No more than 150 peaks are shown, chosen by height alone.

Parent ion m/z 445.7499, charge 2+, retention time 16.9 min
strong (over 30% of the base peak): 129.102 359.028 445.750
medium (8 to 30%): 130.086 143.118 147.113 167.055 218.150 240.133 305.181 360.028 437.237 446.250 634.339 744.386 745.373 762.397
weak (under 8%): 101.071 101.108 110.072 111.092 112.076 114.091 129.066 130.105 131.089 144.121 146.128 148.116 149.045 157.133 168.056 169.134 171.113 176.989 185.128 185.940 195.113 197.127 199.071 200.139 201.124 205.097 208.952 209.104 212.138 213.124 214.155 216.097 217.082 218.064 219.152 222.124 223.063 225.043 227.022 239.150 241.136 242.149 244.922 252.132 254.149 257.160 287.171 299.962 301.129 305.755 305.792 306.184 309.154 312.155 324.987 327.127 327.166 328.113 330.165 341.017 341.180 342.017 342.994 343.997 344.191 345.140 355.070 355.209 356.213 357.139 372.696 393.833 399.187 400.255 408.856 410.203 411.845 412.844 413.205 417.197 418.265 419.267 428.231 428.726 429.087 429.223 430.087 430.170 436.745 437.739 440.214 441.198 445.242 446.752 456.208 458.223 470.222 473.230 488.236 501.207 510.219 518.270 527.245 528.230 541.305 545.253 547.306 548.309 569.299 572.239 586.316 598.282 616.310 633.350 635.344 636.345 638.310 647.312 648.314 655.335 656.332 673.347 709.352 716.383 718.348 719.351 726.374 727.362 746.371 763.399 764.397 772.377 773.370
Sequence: KQSELSAK
Match confidence: 0.99
Mods: none
Chemical formula: C37H67N11O14
Calculated mass: 889.4869 Da
Share of listed intensity explained: 55%
Backbone bonds with an ion: 7 of 7
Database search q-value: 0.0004
Protein's organism: Homo sapiens
Neutral mass: 889.485 Da
Order not shown by the fragments: none
Identified fragments: 101.071 is immonium Q; 101.108 is a1; 129.102 is y1-H2O; 130.086 is y1-NH3; 130.105 is y1-H2O iso1; 131.089 is y1-NH3 iso1; 147.113 is y1; 148.116 is y1 iso1; 200.139 is y2-H2O; 201.124 is y2-NH3; 218.150 is y2; 219.152 is y2 iso1; 239.150 is b2-H2O; 240.133 is b2-NH3; 241.136 is b2-NH3 iso1; 257.160 is b2; 287.171 is y3-H2O; 305.181 is y3; 306.184 is y3 iso1; 312.155 is int(SEL-H2O); 327.127 is int(QSE-H2O); 327.166 is b3-NH3; 330.165 is int(SEL); 344.191 is b3; 345.140 is int(QSE); 372.696 is b7++; 400.255 is y4-H2O; 417.197 is int(SELS); 418.265 is y4; 419.267 is y4 iso1; 436.745 is precursor-H2O++; 437.237 is precursor-NH3++; 437.739 is precursor-NH3++ iso1; 445.242 is a4; 445.750 is precursor++; 446.250 is precursor++ iso1; 446.752 is precursor++ iso2; 456.208 is b4-NH3; 458.223 is int(QSEL); 473.230 is b4; 547.306 is y5; 548.309 is y5 iso1; 586.316 is b5; 634.339 is y6; 635.344 is y6 iso1; 636.345 is y6 iso2; 655.335 is b6-H2O; 673.347 is b6; 726.374 is b7-H2O; 727.362 is b7-NH3; 744.386 is b7; 745.373 is y7-NH3; 746.371 is y7-NH3 iso1; 762.397 is y7; 763.399 is y7 iso1; 764.397 is y7 iso2

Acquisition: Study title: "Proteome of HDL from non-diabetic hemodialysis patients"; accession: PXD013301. Sample species: Homo sapiens. Sample details: material: HDL from plasma; clinical group: healthy control (potential kidney donor). Protease: trypsin. The peptides were measured on Q Exactive.